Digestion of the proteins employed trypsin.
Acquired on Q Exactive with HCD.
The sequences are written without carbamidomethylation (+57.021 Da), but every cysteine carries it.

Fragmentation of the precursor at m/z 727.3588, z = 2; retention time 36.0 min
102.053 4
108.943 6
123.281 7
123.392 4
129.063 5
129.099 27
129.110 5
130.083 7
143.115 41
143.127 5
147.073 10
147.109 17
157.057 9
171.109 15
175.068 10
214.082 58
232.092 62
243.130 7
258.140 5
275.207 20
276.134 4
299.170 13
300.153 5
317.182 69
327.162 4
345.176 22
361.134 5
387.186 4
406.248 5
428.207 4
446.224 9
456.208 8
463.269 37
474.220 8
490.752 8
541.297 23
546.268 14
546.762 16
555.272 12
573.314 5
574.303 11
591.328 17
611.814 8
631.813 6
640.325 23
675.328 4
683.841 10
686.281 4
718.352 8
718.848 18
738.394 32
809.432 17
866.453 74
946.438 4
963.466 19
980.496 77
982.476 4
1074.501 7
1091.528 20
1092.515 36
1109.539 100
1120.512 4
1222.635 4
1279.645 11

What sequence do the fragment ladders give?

With a charge of 2+, the precursor at m/z 727.3588 amounts to 1452.703 Da as a neutral molecule.

y series from the C-terminal end, starting value H2O + H+ (19.018):
y2 275.207: +256.189 = tentatively K + K
y3 406.248: +131.041 = M
y4 463.269: +57.021 = G
y5 591.328: +128.059 = Q
y6 738.394: +147.066 = F
y7 809.432: +71.038 = A
y8 866.453: +57.021 = G
y9 980.496: +114.043 = N
y10 1109.539: +129.043 = E
y12 1279.645: +170.106 = a mass that would fit A + V, or G + L/I
Beyond the last y ion, up to the whole peptide (MH+): 174.07 = tentatively S + S

b fragments, read from the N-terminus, starting with one proton (1.007):
b? 232.092: +231.085 = a mass that would fit A + C(+57.02)
b? 345.176: +113.084 = L/I
b? 474.220: +129.044 = E

Between the cleavages of b 232.092 and y 1279.645, by the precursor mass: 57.02 = G

What the steps support is <174.07>GLENGAFQGM<256.189>; they leave the rest open. I and L are not distinguished.

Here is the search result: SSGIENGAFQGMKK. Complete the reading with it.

SS weighs 174.064, for the gap of 174.07.
KK weighs 256.190, for the gap of 256.189.
The whole peptide comes to 1452.703 Da, against 1452.703 measured.

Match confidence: high
Labelled peaks: 214.082 is b3-H2O, 232.092 is b3, 275.207 is y2, 276.134 is internal FQ, 300.153 is internal GIE, 317.182 is a4, 327.162 is b4-H2O, 345.176 is b4, 387.186 is internal SGIE, 406.248 is y3, 446.224 is a5, 456.208 is b5-H2O, 463.269 is y4, 474.220 is b5, 490.752 is y9(2+), 546.268 is y10-H2O(2+), 546.762 is y10-NH3(2+), 555.272 is y10(2+), 574.303 is y5-NH3, 591.328 is y5, 611.814 is y11(2+), 631.813 is y12-NH3(2+), 640.325 is y12(2+), 675.328 is y13-NH3(2+), 683.841 is y13(2+), 718.352 is precursor-H2O(2+), 718.848 is precursor-NH3(2+), 738.394 is y6, 809.432 is y7, 866.453 is y8, 963.466 is y9-NH3, 980.496 is y9, 1091.528 is y10-H2O, 1092.515 is y10-NH3, 1109.539 is y10, 1279.645 is y12